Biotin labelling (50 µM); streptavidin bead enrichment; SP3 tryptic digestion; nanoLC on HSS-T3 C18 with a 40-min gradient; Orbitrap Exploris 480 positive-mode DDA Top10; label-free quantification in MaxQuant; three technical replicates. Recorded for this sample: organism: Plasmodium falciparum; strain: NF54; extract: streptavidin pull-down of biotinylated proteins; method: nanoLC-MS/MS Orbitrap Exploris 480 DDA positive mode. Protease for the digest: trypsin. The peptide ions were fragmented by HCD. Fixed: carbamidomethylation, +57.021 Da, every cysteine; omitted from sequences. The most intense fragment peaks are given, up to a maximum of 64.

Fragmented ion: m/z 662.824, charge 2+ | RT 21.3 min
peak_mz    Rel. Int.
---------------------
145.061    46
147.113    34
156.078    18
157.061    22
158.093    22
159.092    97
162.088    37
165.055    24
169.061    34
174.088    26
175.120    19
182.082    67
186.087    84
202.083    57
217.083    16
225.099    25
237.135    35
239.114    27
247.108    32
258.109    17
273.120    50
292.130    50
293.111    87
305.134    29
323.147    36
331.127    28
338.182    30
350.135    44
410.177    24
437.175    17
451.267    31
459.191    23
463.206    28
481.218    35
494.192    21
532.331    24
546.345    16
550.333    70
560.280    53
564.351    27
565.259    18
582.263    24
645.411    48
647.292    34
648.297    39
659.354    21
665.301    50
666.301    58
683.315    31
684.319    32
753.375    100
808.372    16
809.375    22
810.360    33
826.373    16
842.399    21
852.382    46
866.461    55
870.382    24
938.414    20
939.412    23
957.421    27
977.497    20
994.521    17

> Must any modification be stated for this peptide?
Modifications to report: none.

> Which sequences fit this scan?
NSEQISENYIK
Est. probability: 0.99

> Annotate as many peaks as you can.
y6+ (753.38), b2+ (202.08), y7+ (866.46), y1+ (147.11), b3+ (331.13), a2+ (174.09), b4+ (459.19), y8-NH3+ (977.50), y8+ (994.52)

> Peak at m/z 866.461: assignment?
m/z 866.461 is identified as y7+, representing the last 7 residues (ISENYIK), charge 1+.